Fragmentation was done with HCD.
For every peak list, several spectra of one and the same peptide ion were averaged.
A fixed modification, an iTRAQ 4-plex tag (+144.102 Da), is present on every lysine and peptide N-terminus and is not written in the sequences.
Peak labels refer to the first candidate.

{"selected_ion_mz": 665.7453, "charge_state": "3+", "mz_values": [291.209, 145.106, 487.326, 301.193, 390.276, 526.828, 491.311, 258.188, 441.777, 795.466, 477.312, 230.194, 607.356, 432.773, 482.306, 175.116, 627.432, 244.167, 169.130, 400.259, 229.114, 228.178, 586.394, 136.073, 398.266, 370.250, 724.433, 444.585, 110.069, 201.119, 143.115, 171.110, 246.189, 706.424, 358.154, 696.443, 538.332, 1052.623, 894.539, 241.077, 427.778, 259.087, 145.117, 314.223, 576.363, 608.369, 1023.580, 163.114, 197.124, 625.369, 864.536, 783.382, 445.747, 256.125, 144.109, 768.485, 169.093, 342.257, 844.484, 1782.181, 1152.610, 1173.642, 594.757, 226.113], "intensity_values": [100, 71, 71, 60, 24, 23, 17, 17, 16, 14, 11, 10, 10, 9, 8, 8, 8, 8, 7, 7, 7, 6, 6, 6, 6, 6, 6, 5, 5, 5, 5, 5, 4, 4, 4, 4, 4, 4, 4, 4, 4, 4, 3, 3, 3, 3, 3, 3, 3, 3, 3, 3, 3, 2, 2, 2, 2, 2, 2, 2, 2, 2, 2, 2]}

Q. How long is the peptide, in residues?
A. Number of residues: 15.

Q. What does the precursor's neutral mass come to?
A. First m/z − 1.00728, then × 3: 1994.214 Da.

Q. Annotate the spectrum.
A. 291.209 -> y1+, 390.276 -> y2+, 487.326 -> y3+, 244.167 -> y3++, 586.394 -> y4+, 258.188 -> b1+, 627.432 -> b3+, 314.223 -> b3++, 398.266 -> b5++, 441.777 -> b6++, 491.311 -> b7++, 526.828 -> b8++, 576.363 -> b9++, 864.536 -> b6-H2O+, 432.773 -> b6-H2O++, 482.306 -> b7-H2O++, 230.194 -> a1+, 143.115 -> internal VA-CO, 169.093 -> internal PA, 169.130 -> internal VP-CO, 171.110 -> internal VA, 197.124 -> internal VP, 201.119 -> internal VE-CO, 229.114 -> internal VE, 241.077 -> internal EE-H2O, 256.125 -> internal PAS, 259.087 -> internal EE, 342.257 -> internal PK-CO, 358.154 -> internal VEE, 370.250 -> internal PK, 538.332 -> internal PKPA, 625.369 -> internal PKPAS, 724.433 -> internal PKPASV, 145.106 -> tag ion

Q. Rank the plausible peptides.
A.
1. IPKPASVAVEEVPVK 99%

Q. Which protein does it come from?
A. Light-harvesting complex-like protein 3 isotype 2, chloroplastic (LIL3.2, Q6NKS4), residues 56 to 70.

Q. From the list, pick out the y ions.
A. y1, y2, y3 and y4.